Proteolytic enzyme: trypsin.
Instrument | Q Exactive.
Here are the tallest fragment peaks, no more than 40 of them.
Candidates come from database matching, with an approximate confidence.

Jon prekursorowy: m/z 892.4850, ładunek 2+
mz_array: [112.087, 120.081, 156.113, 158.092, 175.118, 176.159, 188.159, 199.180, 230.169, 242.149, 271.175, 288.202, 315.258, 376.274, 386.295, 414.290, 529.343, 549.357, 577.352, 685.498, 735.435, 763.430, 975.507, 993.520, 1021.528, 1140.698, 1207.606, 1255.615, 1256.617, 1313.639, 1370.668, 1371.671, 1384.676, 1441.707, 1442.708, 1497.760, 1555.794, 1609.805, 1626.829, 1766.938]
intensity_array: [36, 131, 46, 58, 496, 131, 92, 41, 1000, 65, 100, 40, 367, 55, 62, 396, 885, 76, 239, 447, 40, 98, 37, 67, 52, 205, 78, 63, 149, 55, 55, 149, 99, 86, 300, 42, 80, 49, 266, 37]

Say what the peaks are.
y1 +R at 175.118 | y2 +I at 288.202 | y5 +GAL at 529.343 | y9 at 1021.528 | y10 +W at 1207.606 | y11 +Y at 1370.668 | y12 +A at 1441.707 | b2 +[+229.1629]-IA at 414.290 | b3 +Y at 577.352 | b4 +W at 763.430 | b6 +ET at 993.520 | b8 +FD at 1255.615 | y1-NH3 at 158.092 | y2-NH3 at 271.175 | b6-H2O at 975.507 | a1 at 315.258 | a2 at 386.295 | a3 at 549.357 | a4 at 735.435 | int(GAL) at 242.149 | R-NH3 immonium at 112.087 | F immonium at 120.081 | intact tag at 230.169

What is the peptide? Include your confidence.
[+229.1629]-IAYWETFDGALIR (prob. 99%)

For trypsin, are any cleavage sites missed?
The peptide contains none.